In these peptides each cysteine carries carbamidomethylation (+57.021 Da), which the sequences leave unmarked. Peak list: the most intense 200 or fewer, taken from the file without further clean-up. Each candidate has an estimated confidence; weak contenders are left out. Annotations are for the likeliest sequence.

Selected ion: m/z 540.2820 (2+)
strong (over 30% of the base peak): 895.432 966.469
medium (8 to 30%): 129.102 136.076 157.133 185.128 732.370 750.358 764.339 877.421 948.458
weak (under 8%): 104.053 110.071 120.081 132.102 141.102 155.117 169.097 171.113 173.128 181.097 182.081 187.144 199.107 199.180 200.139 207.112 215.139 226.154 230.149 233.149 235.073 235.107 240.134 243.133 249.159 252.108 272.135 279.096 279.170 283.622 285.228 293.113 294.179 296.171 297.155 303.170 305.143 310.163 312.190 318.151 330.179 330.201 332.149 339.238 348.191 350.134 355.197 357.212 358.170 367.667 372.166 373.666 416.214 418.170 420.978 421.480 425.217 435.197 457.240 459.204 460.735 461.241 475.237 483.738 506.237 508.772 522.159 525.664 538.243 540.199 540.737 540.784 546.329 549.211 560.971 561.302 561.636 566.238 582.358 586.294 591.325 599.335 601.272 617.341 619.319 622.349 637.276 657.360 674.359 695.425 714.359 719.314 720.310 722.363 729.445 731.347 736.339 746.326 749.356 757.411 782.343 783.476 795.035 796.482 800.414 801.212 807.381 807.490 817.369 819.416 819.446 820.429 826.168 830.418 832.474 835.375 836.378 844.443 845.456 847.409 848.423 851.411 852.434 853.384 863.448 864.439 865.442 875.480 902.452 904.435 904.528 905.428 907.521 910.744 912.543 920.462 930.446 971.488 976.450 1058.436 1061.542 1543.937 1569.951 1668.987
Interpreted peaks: 132.102 -> y1 +L, 233.149 -> y2 +T, 330.201 -> y3 +P, 461.241 -> y4 +M, 617.341 -> y5 +R, 732.370 -> y6 +D, 895.432 -> y7 +Y, 966.469 -> y8 +A, 483.738 -> y8²⁺, 185.128 -> b2 +LA, 348.191 -> b3 +Y, 619.319 -> b5 +DR, 310.163 -> b5²⁺, 750.358 -> b6 +M, 847.409 -> b7 +P, 948.458 -> b8 +T, 215.139 -> y2-H2O, 312.190 -> y3-H2O, 599.335 -> y5-H2O, 714.359 -> y6-H2O, 877.421 -> y7-H2O, 330.179 -> b3-H2O, 930.446 -> b8-H2O, 157.133 -> a2, 591.325 -> a5, 722.363 -> a6, 819.416 -> a7, 920.462 -> a8, 171.113 -> int. PT-CO, 181.097 -> int. PT-H2O, 199.107 -> int. PT, 207.112 -> int. AY-CO, 235.107 -> int. AY, 272.135 -> int. DR, 279.096 -> int. YD, 350.134 -> int. AYD, 435.197 -> int. YDR, 506.237 -> int. AYDR, 566.238 -> int. YDRM, 104.053 -> imm(M), 136.076 -> imm(Y)
Possible identities:
1. LAYDRMPTL - 99%
Elemental formula: C48H78N12O14S; Calculated monoisotopic mass: 1078.5481 Da; Precursor mass error: +1.2 ppm; Matched intensity: 75%; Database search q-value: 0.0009

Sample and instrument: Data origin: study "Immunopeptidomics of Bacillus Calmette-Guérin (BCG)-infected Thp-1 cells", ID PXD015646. Sample details: organism: Homo sapiens infected with Mycobacterium bovis BCG; strain: THP-1; material: macrophage-like cells (PMA-differentiated); treatment: infection with BCG-GFP; extract: HLA class I-bound peptides (W6/32 immunoprecipitation); fraction: pooled even HPLC fractions. Prep note: protease digestion skipped. The mass spectrometer was Orbitrap Fusion Lumos.